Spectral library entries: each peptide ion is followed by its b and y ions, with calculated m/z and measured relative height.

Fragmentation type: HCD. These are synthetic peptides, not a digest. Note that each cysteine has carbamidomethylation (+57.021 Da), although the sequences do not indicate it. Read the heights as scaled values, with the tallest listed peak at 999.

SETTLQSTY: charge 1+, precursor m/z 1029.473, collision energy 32
<pre>
182.0812; 261 [y1]
217.0819; 999 [b2]
283.1288; 288 [y2]
318.1296; 505 [b3]
370.1609; 72 [y3]
419.1772; 426 [b4]
498.2195; 120 [y4]
532.2613; 271 [b5]
611.3035; 22 [y5]
660.3199; 53 [b6]
747.3519; 27 [b7]
</pre>

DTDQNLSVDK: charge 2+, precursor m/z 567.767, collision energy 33
<pre>
147.1128; 308 [y1]
217.0819; 564 [b2]
262.1397; 595 [y2]
332.1089; 109 [b3]
361.2082; 255 [y3]
448.2402; 999 [y4]
561.3243; 369 [y5]
574.2103; 90 [b5]
675.3672; 680 [y6]
803.4258; 376 [y7]
918.4527; 972 [y8]
</pre>

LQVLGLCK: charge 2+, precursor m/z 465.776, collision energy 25
<pre>
147.1128; 17 [y1]
242.1499; 616 [b2]
295.6702; 11 [y5 2+]
307.1435; 83 [y2]
341.2183; 157 [b3]
345.2044; 3 [y6 2+]
409.2336; 38 [y7 2+]
420.2275; 25 [y3]
454.3024; 17 [b4]
477.2490; 246 [y4]
511.3239; 7 [b5]
590.3331; 380 [y5]
624.4079; 3 [b6]
689.4014; 999 [y6]
784.4386; 3 [b7]
817.4600; 91 [y7]
</pre>

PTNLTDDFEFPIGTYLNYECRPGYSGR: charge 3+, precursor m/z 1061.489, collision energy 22
<pre>
175.1190; 34 [y1]
199.1077; 292 [b2]
313.1506; 544 [b3]
426.2347; 783 [b4]
476.7245; 127 [y8 2+]
527.2824; 299 [b5]
636.3100; 60 [y6]
642.3093; 350 [b6]
679.7990; 66 [y11 2+]
736.3410; 67 [y12 2+]
757.3363; 294 [b7]
817.8726; 58 [y13 2+]
896.9072; 191 [y15 2+]
904.4047; 113 [b8]
953.4492; 65 [y16 2+]
1001.9756; 999 [y17 2+]
1033.4473; 265 [b9]
1075.5099; 540 [y18 2+]
1140.0311; 258 [y19 2+]
1180.5157; 173 [b10]
1213.5653; 246 [y20 2+]
1271.0789; 216 [y21 2+]
1328.5923; 248 [y22 2+]
1379.1161; 380 [y23 2+]
1435.6582; 68 [y24 2+]
1492.6796; 69 [y25 2+]
1548.7217; 55 [b14]
</pre>

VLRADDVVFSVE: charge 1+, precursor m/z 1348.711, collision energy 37
<pre>
148.0604; 15 [y1]
213.1598; 207 [b2]
247.1288; 11 [y2]
369.2609; 239 [b3]
440.2980; 50 [b4]
555.3250; 538 [b5]
670.3519; 999 [b6]
769.4203; 59 [b7]
868.4887; 47 [b8]
1015.5571; 39 [b9]
1102.5891; 57 [b10]
1136.5582; 13 [y10]
1201.6576; 23 [b11]
1249.6423; 14 [y11]
</pre>

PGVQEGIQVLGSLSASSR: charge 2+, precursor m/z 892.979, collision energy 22
<pre>
175.1190; 126 [y1]
254.1499; 112 [b3]
382.2085; 350 [b4]
420.2201; 128 [y4]
507.2521; 128 [y5]
511.2511; 462 [b5]
620.3362; 95 [y6]
681.3566; 611 [b7]
707.3682; 198 [y7]
764.3897; 999 [y8]
766.4073; 426 [y15 2+]
809.4152; 410 [b8]
877.4738; 896 [y9]
908.4836; 489 [b9]
976.5422; 489 [y10]
1021.5677; 498 [b10]
1104.6007; 958 [y11]
1274.7063; 682 [y13]
1403.7489; 366 [y14]
</pre>

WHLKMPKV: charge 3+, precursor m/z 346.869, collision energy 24
<pre>
118.0863; 179 [y1]
172.1206; 99 [y3 2+]
237.6409; 69 [y4 2+]
246.1812; 216 [y2]
283.1659; 32 [b4 2+]
301.6884; 42 [y5 2+]
324.1455; 402 [b2]
343.2340; 999 [y3]
348.6862; 87 [b5 2+]
358.2304; 95 [y6 2+]
426.7598; 799 [y7 2+]
437.2296; 268 [b3]
461.2600; 78 [b7 2+]
474.2745; 220 [y4]
565.3245; 126 [b4]
602.3694; 47 [y5]
</pre>